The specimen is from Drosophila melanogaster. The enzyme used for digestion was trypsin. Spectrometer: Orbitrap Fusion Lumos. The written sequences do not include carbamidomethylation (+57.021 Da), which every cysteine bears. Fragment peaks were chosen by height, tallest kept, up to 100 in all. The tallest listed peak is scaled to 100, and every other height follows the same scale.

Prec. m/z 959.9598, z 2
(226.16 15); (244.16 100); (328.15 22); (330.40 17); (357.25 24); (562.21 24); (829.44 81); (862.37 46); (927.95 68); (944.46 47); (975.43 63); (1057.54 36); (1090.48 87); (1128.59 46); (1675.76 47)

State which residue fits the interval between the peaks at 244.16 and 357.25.
The gap equals 113.09 and corresponds to leucine or isoleucine (L/I), which has a residue mass of 113.08.

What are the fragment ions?
244.16 is y2 | 357.25 is y3 | 829.44 is y7 | 1057.54 is y9 | 1128.59 is y10 | 328.15 is b3 | 562.21 is b5 | 862.37 is b8 | 975.43 is b9 | 1090.48 is b10 | 1675.76 is b15

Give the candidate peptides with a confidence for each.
{"TPESM(ox)TQAIDPM(ox)DIIPK": 0.98}

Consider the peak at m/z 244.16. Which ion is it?
Assignment for m/z 244.16: y2, i.e. the last 2 residues (PK), charge 1+.

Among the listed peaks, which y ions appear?
y2, y3, y7, y9 and y10.

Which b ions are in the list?
b3, b5, b8, b9, b10 and b15.